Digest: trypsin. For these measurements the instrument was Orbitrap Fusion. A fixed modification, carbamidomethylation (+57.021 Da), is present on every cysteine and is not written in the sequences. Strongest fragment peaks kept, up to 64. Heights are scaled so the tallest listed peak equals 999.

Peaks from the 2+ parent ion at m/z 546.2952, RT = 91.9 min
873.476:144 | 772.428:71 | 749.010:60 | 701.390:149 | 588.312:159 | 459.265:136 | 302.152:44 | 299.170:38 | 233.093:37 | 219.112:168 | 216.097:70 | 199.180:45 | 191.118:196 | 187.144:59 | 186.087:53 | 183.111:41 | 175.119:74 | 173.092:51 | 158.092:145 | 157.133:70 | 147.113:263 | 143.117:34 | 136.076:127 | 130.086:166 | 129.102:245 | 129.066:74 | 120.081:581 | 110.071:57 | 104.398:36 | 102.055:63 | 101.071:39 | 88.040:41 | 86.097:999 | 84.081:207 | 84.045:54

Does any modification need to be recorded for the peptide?
No, none.

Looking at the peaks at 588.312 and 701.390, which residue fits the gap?
The gap amounts to 113.078; the matching residue is leucine or isoleucine (L/I) at residue mass 113.084.

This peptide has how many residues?
11 residues.

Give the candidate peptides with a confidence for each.
#1 FATALEAVGGR (almost certain, 99%)

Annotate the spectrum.
86.097: imm. L/I; 120.081: imm. F; 191.118: a2; 219.112: b2; 588.312: y6; 701.390: y7; 158.092: y1-NH3; 873.476: y9; 459.265: y5; 175.119: y1; 772.428: y8; 102.055: imm. E; 84.045: imm. E-H2O; 173.092: AT internal; 302.152: b3-H2O